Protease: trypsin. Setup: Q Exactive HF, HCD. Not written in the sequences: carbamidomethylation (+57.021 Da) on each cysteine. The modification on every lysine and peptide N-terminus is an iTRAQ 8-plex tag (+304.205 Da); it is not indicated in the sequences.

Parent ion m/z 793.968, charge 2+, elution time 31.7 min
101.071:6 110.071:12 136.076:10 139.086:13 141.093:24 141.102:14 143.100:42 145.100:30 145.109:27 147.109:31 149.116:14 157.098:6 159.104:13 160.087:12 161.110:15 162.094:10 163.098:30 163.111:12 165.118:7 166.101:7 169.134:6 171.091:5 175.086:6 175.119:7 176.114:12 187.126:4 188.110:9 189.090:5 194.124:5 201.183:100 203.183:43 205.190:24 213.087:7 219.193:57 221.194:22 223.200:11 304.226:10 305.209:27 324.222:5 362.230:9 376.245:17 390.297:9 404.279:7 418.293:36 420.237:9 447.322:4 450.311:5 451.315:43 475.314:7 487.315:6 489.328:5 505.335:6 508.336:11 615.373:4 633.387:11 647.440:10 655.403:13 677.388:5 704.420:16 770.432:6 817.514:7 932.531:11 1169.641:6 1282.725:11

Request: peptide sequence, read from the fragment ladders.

Precursor: m/z 793.968; charge: 2+; neutral mass: 1585.921 Da.

y ladder (C-terminus first), start = water + proton (19.018):
y1 451.315: +432.297 = K(+304.21)
y2 508.336: +57.021 = G
y3 655.403: +147.067 = F
y4 770.432: +115.029 = D
y? 1169.641: +399.209 = a gap, not read here
From the final y ion to the whole peptide (MH+): 417.29 = L/I with the terminal +304.21

Reading from the N-terminal end, the b series starts at a proton (1.007):
b1 418.293: +417.286 = L/I with the terminal +304.21
b2 505.335: +87.042 = S
b3 633.387: +128.052 = Q
b4 704.420: +71.033 = A
b5 817.514: +113.094 = L/I
b6 932.531: +115.017 = D
Mass difference, last b ion to MH+ minus H2O: 636.39 = a gap, not read here

For the matched peptide, LSQAIDFGK, the calculated mass is 1585.929 Da. The masses do not tell L from I, so that choice is not read from the ladders.

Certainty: 99%
Peak identities:
  101.071 imm(Q)
  305.209 cleaved tag
  390.297 a1
  418.293 b1
  451.315 y1
  487.315 b2-H2O
  505.335 b2
  508.336 y2
  615.373 b3-H2O
  633.387 b3
  655.403 y3
  704.420 b4
  770.432 y4
  817.514 b5
  932.531 b6
  1169.641 y8